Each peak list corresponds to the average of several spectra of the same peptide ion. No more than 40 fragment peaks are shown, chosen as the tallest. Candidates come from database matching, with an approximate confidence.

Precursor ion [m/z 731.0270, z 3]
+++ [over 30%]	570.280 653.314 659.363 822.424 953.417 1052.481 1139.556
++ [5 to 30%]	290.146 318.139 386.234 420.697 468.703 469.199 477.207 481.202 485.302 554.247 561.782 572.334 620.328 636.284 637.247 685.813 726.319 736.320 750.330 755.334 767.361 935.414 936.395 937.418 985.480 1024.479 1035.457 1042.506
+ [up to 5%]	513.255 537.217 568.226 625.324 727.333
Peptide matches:
1. PVDGGQVNADVPGYYSSVPAAK: very high, 99%
Monoisotopic mass: 2190.0593 Da
Bonds covered: 12 of 21
Residues whose order the peaks leave open: P1-Q6, A9-D10, P19-K22
Marked peaks: {"318.14": "PGY internal", "386.23": "y4", "481.20": "PGYY internal", "485.30": "y5", "537.22": "b6-NH3", "554.25": "b6", "568.23": "PGYYS internal", "570.28": "y11 2+", "572.33": "y6", "625.32": "a7", "636.28": "b7-NH3", "653.31": "b7", "659.36": "y7", "750.33": "b8-NH3", "767.36": "b8", "822.42": "y8", "935.41": "b10-H2O", "936.40": "b10-NH3", "953.42": "b10", "985.48": "y9", "1024.48": "a11", "1035.46": "b11-NH3", "1042.51": "y10", "1052.48": "b11", "1139.56": "y11"}

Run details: Organism of origin: Zea mays. Tandem mass spectra were obtained by CID.